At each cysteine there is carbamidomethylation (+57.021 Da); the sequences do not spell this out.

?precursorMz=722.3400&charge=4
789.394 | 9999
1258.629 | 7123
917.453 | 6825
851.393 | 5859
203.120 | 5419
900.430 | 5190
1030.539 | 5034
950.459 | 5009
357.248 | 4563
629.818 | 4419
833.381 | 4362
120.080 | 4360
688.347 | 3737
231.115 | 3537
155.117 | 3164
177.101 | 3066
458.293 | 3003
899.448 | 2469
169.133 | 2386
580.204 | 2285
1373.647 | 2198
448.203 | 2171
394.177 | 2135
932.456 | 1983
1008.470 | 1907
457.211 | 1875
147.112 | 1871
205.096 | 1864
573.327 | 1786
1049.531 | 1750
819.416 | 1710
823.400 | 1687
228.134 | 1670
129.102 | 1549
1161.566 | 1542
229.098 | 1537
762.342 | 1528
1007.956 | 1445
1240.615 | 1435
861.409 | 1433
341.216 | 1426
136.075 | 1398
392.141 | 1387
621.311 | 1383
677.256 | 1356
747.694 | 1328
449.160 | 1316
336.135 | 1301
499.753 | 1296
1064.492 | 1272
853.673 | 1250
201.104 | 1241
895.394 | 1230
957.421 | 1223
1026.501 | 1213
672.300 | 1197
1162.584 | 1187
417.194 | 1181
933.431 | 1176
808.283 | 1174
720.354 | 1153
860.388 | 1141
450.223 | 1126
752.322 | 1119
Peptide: VMYVEGTAVVMGFEDPMLQTDDTPIK
Confidence in the match: 90%
Calculated mass: 2885.3537 Da
Matched intensity: 74%
Protein: Ubiquitin carboxyl-terminal hydrolase MINDY-3 (MINDY3, Q9H8M7)
Position in protein: 397-422
Species: Homo sapiens
Measured neutral mass: 2885.331 Da
Explained peaks:
789.394 | 9999 [y7]
1258.629 | 7123 [y11]
917.453 | 6825 [y8]
851.393 | 5859 [b8]
203.120 | 5419 [a2]
900.430 | 5190 [y8-17]
1030.539 | 5034 [y9]
950.459 | 5009 [b9]
357.248 | 4563 [y3]
629.818 | 4419 [y11(2+)]
833.381 | 4362 [b8-18]
120.080 | 4360 [imm(F)]
688.347 | 3737 [y6]
231.115 | 3537 [b2]
155.117 | 3164 [unknown]
177.101 | 3066 [int(GF-28)]
458.293 | 3003 [y4]
899.448 | 2469 [y8-18]
169.133 | 2386 [unknown]
580.204 | 2285 [unknown]
1373.647 | 2198 [y12]
448.203 | 2171 [unknown]
394.177 | 2135 [b3]
932.456 | 1983 [b9-18]
1008.470 | 1907 [unknown]
457.211 | 1875 [int(DPML)]
147.112 | 1871 [y1]
205.096 | 1864 [int(GF)]
573.327 | 1786 [y5]
1049.531 | 1750 [b10]
819.416 | 1710 [unknown]
823.400 | 1687 [a8]
228.134 | 1670 [unknown]
129.102 | 1549 [y1-18]
1161.566 | 1542 [y10]
229.098 | 1537 [int(PM)]
762.342 | 1528 [b7-18]
1007.956 | 1445 [unknown]
1240.615 | 1435 [y11-18]
861.409 | 1433 [unknown]
341.216 | 1426 [unknown]
136.075 | 1398 [imm(Y)]
392.141 | 1387 [int(FED)]
621.311 | 1383 [y11-17(2+)]
677.256 | 1356 [unknown]
747.694 | 1328 [unknown]
449.160 | 1316 [unknown]
336.135 | 1301 [int(MGF)]
499.753 | 1296 [unknown]
1064.492 | 1272 [unknown]
853.673 | 1250 [unknown]
201.104 | 1241 [int(PM-28)]
895.394 | 1230 [unknown]
957.421 | 1223 [unknown]
1026.501 | 1213 [unknown]
672.300 | 1197 [unknown]
1162.584 | 1187 [unknown]
417.194 | 1181 [unknown]
933.431 | 1176 [unknown]
808.283 | 1174 [unknown]
720.354 | 1153 [unknown]
860.388 | 1141 [unknown]
450.223 | 1126 [y8-18(2+)]
752.322 | 1119 [unknown]

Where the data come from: Taxon: Homo sapiens. Enzyme used for proteolysis: trypsin. How were the ions fragmented? By HCD.